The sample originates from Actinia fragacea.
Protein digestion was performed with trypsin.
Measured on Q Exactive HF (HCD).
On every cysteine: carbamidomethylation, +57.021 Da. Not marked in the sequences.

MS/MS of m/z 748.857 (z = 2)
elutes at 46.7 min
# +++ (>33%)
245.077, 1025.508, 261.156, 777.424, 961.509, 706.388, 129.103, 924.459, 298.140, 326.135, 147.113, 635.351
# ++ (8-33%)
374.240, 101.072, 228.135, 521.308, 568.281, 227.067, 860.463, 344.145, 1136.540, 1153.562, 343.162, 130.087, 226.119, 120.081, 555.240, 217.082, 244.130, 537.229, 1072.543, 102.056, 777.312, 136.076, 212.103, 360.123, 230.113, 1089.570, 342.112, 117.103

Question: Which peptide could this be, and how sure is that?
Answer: EDVQTM[Oxidation]AANFLNK
Estimated probability: 99%

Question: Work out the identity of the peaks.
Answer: 147.113 (y1), 261.156 (y2), 374.240 (y3), 521.308 (y4), 635.351 (y5), 706.388 (y6), 777.424 (y7), 924.459 (y8), 1025.508 (y9), 1153.562 (y10), 245.077 (b2), 344.145 (b3), 129.103 (y1-H2O), 130.087 (y1-NH3), 244.130 (y2-NH3), 860.463 (y8-CH4SO), 961.509 (y9-CH4SO), 1089.570 (y10-CH4SO), 1136.540 (y10-NH3), 568.281 (y10-H2O++), 227.067 (b2-H2O), 326.135 (b3-H2O), 555.240 (b5-H2O), 102.056 (a1), 217.082 (a2), 212.103 (int. QT-H2O), 228.135 (int. VQ), 230.113 (int. QT), 343.162 (int. DVQ), 101.072 (immonium Q), 120.081 (immonium F)

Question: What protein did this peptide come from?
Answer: 50 kDa hatching enzyme-like (LOC116289245, A0A6P8H6G9, Actinia tenebrosa), residues 17 to 29.

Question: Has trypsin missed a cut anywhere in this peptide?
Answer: The peptide contains none.

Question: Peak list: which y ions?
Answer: y1, y2, y3, y4, y5, y6, y7, y8, y9 and y10.

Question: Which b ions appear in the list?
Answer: b2 and b3.